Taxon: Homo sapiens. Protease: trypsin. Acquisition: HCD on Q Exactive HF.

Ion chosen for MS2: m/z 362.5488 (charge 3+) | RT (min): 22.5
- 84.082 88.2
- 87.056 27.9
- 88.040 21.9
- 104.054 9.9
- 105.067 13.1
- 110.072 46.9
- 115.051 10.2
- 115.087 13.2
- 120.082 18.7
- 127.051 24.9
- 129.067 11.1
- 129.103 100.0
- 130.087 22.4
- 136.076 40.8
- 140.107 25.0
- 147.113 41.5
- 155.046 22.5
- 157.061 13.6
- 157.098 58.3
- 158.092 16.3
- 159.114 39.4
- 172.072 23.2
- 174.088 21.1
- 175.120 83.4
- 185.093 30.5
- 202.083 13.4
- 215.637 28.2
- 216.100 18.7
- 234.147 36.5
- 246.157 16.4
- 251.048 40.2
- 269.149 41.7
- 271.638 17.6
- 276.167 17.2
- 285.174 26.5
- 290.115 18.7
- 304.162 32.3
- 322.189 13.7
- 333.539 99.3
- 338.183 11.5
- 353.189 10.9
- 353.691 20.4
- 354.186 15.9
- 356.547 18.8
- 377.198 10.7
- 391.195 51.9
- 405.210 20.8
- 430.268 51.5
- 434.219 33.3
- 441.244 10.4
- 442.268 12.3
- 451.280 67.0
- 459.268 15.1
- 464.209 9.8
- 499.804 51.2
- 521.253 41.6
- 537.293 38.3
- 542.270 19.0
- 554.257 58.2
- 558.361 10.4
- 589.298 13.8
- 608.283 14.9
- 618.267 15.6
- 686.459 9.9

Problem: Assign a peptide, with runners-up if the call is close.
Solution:
- SPSQKKPVSK (almost certain, 99%)

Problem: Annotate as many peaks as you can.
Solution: 84.082 imm K-NH3 | 129.103 y1-H2O | 130.087 y1-NH3 | 147.113 y1 | 157.098 a2 | 185.093 b2 | 215.637 y4++ | 234.147 y2 | 333.539 y9+++ | 356.547 precursor-H2O+++ | 430.268 y4 | 441.244 int. PSQK | 442.268 y8-H2O++ | 451.280 y8++ | 499.804 y9++ | 558.361 y5 | 686.459 y6